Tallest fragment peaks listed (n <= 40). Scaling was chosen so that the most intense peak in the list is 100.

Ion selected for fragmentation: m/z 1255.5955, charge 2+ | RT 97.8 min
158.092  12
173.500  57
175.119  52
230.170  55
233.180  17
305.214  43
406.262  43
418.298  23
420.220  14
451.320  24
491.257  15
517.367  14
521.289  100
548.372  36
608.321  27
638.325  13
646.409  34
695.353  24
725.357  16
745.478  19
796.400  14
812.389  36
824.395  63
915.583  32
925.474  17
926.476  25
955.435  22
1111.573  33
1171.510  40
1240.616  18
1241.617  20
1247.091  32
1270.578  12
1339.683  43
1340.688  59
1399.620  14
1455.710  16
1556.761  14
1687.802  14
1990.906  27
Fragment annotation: 158.092 y1-NH3, 175.119 y1, 305.214 intact tag, 406.262 b1, 420.220 y4, 491.257 y5, 521.289 b2, 608.321 b3, 638.325 y6, 695.353 b4, 725.357 y7, 796.400 a5, 812.389 y8, 824.395 b5, 925.474 y9, 955.435 b6, 1111.573 y11, 1171.510 b8, 1240.616 y12, 1241.617 y12 iso1, 1247.091 parent-NH3++, 1270.578 b9, 1339.683 y13, 1340.688 y13 iso1, 1399.620 b10
Candidates:
* [TMTpro]-TDSSEMTDVESVISSFASSAR (prob. 0.99)
Mods: a TMTpro tag on the N-terminus
Molecular formula: C97[13C]7H169N25[15N]2O42S
Monoisotopic mass: 2509.1815 Da
Error: -2.0 ppm
Bond coverage: 16 of 20
Protein match: Protein kinase inhibitor beta, cAMP dependent, catalytic, isoform CRA_a (Pkib, F6Q5H6)
Protein positions: 34-54
Organism: Rattus norvegicus
Precursor neutral mass: 2509.176 Da
Residues the ladder does not order: T7-D8, S11-V12, S18-A20

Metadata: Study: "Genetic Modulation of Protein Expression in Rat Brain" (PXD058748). Species of origin: Rattus norvegicus. Digestion was done with trypsin. MS/MS on Orbitrap Fusion, fragmentation by HCD.